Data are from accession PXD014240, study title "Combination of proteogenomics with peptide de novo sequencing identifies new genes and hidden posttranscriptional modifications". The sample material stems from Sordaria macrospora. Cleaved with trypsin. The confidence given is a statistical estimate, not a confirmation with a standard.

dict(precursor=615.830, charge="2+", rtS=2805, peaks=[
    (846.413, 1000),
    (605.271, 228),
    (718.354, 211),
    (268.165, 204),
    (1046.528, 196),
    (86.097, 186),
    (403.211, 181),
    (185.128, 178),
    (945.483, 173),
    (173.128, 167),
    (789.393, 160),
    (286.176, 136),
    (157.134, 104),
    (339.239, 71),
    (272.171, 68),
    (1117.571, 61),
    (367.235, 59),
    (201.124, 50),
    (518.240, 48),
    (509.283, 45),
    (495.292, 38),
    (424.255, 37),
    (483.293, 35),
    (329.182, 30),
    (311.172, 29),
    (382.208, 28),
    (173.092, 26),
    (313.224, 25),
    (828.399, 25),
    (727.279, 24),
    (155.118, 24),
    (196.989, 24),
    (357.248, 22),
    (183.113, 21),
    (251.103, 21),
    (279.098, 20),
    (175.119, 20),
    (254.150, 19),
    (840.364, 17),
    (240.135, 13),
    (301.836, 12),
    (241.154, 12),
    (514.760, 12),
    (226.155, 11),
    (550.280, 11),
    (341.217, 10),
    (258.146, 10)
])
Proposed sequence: IATVGALSDMPR (prob. 99%)
PTMs: none
Molecular formula: C52H91N15O17S
Calculated mass: 1229.6438 Da
Cleavages seen: 11 of 11
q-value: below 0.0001
Taxon: Sordaria macrospora
Measured neutral mass: 1229.645 Da
Stretches of unproven order: none
Fragment matches: 86.097: imm L/I, 157.134: a2, 173.092: AT internal, 173.128: TV-28 internal, 175.119: y1, 183.113: TV-18 internal, 185.128: b2, 201.124: TV internal, 240.135: TVG-18 internal, 258.146: TVG internal, 268.165: b3-18, 272.171: y2, 286.176: b3, 329.182: ATVG internal, 341.217: VGAL internal, 367.235: b4-18, 403.211: y3, 424.255: b5-18, 495.292: b6-18, 514.760: y10-18^2+, 518.240: y4, 550.280: y11-18^2+, 605.271: y5, 718.354: y6, 789.393: y7, 828.399: y8-18, 846.413: y8, 945.483: y9, 1046.528: y10, 1117.571: y11